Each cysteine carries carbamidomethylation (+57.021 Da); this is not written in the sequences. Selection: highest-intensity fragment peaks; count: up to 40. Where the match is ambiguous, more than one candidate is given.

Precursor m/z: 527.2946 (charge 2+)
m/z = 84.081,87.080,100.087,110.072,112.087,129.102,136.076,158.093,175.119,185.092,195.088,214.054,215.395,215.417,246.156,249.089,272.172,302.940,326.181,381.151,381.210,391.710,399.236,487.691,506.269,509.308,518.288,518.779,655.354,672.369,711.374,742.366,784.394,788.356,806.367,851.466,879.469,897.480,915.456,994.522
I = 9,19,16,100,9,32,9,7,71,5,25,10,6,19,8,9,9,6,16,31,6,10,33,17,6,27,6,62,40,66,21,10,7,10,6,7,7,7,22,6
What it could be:
1) RIEPAGSPAR (very high, 99%)
Precursor mass error: +1.9 ppm | Share of listed intensity explained: 37% | Backbone bonds with an ion: 6 of 9 | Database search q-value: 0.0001 | Protein match: Ferric uptake regulation protein (Ferric uptake regulator) (fur, Q0RKZ3) | Protein positions: 69-78 | Taxon: Frankia alni | Measured neutral mass: 1052.575 Da
Peak assignments: y1 at 175.119; y2 at 246.156; y7 at 655.354; y8 at 784.394; y9 at 897.480; b3 at 399.236; b7 at 711.374; b9 at 879.469; y1-NH3 at 158.093; y3-NH3 at 326.181; prec-H2O++ at 518.288; prec-NH3++ at 518.779; imm R-NH3 at 112.087

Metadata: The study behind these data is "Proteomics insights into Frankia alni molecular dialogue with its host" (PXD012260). The biological material was derived from Frankia alni ACN14a. Digestion enzyme: trypsin. The experiment used Q Exactive as its mass spectrometer.